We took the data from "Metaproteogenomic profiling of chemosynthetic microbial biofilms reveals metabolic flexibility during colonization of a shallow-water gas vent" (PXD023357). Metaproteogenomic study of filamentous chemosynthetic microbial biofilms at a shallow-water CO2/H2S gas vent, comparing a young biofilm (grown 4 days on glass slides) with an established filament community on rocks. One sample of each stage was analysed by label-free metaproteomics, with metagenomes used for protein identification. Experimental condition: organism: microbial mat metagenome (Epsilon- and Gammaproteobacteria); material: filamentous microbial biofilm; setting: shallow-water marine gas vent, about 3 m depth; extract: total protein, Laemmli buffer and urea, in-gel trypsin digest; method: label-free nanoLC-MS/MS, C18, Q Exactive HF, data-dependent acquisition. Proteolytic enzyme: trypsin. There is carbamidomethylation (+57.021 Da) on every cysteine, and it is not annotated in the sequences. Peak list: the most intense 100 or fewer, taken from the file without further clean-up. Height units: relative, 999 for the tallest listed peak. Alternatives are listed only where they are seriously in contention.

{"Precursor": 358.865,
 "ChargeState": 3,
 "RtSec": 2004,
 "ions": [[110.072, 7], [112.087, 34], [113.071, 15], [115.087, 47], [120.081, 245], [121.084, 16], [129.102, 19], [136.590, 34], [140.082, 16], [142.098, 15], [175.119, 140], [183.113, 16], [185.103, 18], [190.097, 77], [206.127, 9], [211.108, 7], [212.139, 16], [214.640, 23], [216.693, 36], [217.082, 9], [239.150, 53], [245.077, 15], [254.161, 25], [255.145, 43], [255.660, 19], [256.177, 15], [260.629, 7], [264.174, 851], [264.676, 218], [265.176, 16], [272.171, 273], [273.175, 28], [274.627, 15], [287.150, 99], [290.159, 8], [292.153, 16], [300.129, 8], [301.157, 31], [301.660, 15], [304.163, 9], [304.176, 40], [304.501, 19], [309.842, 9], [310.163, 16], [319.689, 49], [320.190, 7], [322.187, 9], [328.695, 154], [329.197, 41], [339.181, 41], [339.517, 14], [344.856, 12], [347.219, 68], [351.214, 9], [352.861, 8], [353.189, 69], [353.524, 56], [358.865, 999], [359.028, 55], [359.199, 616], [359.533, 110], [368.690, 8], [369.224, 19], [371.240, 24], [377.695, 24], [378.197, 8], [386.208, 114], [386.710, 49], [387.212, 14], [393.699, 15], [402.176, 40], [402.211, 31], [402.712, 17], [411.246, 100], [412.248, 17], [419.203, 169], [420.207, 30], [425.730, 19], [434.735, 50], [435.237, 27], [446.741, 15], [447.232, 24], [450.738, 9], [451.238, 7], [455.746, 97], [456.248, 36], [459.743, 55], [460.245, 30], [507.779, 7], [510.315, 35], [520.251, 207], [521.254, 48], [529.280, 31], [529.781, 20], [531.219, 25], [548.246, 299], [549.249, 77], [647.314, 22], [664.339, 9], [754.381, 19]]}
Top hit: FRDEVRPR
Estimated probability: 99%
Other candidates: n/a
Mods: none
Matched intensity: 85%
Measured neutral mass: 1073.573 Da
Residues the ladder does not order: none
Assignments: prec³⁺ (358.865); y4²⁺ (264.174); prec³⁺ isotope (359.199); b4 (548.246); y2 (272.171); Imm-F (120.081); y4²⁺ isotope (264.676); a4 (520.251); b3 (419.203); y5²⁺ (328.695); y1 (175.119); y6²⁺ (386.208); prec³⁺ 2nd isotope (359.533); y3-NH3 (411.246); b2-NH3 (287.150); y7-NH3²⁺ (455.746); b4 isotope (549.249); prec-NH3³⁺ (353.189); prec-NH3³⁺ isotope (353.524); y6²⁺ isotope (386.710); y5-H2O²⁺ (319.689); a4 isotope (521.254); y2-NH3 (255.145); y5²⁺ isotope (329.197); b2 (304.176); b3-NH3 (402.176); y7-NH3²⁺ isotope (456.248); y4-NH3 (510.315); y2²⁺ (136.590); Imm-R-NH3 (112.087); b6²⁺ (402.211); b3 isotope (420.207); y2 isotope (273.175); b4-NH3 (531.219); y2-H2O (254.161); y6-NH3²⁺ (377.695); y3²⁺ (214.640); b5 (647.314); y6-NH3 (754.381); y4-NH3²⁺ (255.660); y3-NH3 isotope (412.248); b6²⁺ isotope (402.712); y4²⁺ 2nd isotope (265.176); Imm-F isotope (121.084); internal-DE (245.077); b4²⁺ (274.627); internal-VR (256.177); b6-NH3²⁺ (393.699); y6²⁺ 2nd isotope (387.212); y7³⁺ (309.842); internal-DE-CO (217.082); y3-NH3²⁺ (206.127); b7²⁺ (450.738); prec-H2O³⁺ (352.861); y6-NH3²⁺ isotope (378.197); y5-H2O²⁺ isotope (320.190); b7²⁺ isotope (451.238)